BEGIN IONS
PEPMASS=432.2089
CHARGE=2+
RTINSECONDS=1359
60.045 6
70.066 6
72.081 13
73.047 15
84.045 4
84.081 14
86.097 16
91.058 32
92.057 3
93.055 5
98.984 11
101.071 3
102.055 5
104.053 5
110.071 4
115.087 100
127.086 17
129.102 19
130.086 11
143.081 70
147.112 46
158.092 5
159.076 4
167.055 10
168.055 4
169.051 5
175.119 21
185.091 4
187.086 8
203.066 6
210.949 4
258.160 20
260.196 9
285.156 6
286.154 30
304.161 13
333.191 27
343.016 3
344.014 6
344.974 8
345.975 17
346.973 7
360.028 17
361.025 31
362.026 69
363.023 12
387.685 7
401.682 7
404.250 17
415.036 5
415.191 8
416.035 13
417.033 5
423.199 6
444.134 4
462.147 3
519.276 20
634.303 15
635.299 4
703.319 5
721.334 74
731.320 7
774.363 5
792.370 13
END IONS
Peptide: AASDDGSLK
Confidence: 99%
Elemental formula: C34H58N10O16
Matched intensity: 48%
Bond coverage: 7 of 8
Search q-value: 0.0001
Organism: Homo sapiens
Residues the ladder does not order: G6-S7
Ion assignments:
- 147.112: y1
- 260.196: y2
- 404.250: y4
- 519.276: y5
- 634.303: y6
- 721.334: y7
- 792.370: y8
- 143.081: b2
- 129.102: y1-H2O
- 130.086: y1-NH3
- 703.319: y7-H2O
- 774.363: y8-H2O
- 387.685: y8-H2O^2
- 115.087: a2
- 423.199: parent-H2O^2
- 159.076: internal AS
- 203.066: internal SD
- 60.045: immonium S
- 84.081: immonium K-NH3
- 86.097: immonium L/I

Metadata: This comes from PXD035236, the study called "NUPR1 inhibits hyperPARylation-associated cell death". This one is from Homo sapiens. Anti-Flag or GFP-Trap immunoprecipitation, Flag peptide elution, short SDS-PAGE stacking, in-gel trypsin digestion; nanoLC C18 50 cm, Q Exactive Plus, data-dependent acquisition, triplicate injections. Protease used: trypsin. The spectra come from Q Exactive Plus, and fragmentation was by HCD.